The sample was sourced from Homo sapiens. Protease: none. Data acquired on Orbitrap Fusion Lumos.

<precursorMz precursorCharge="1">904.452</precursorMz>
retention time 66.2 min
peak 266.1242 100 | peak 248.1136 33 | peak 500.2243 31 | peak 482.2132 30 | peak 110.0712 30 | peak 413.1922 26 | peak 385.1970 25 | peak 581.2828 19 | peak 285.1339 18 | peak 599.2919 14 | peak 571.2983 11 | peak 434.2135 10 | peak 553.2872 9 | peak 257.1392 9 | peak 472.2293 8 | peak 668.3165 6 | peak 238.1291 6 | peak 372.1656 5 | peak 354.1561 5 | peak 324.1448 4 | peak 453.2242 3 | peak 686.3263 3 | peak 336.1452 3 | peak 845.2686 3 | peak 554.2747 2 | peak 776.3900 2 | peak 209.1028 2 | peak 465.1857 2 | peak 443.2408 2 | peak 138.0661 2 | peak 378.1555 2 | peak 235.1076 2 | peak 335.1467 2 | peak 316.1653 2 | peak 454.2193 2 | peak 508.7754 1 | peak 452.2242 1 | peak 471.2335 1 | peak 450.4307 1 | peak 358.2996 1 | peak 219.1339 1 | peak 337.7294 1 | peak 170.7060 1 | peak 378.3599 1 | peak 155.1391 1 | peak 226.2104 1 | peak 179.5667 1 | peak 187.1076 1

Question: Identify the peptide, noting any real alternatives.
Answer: GAHFSVSSL
Assignment confidence: very high

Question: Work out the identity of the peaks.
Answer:
mz,ion
219.1339,y2+
776.3900,y7+
266.1242,b3+
413.1922,b4+
500.2243,b5+
599.2919,b6+
686.3263,b7+
482.2132,b5-H2O+
581.2828,b6-H2O+
668.3165,b7-H2O+
238.1291,a3+
385.1970,a4+
472.2293,a5+
571.2983,a6+
187.1076,internal SV
209.1028,internal AH
235.1076,internal FS
257.1392,internal HF-CO
285.1339,internal HF
354.1561,internal HFS-H2O
372.1656,internal HFS
471.2335,internal HFSV
110.0712,immonium H

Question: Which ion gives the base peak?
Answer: The peak at m/z 266.1242 is the ion b3+, which here means the first 3 residues (GAH), charge 1+.

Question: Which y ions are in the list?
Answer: y2 and y7.

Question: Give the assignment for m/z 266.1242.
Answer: That's b3+ at m/z 266.1242, in other words the first 3 residues (GAH), charge 1+.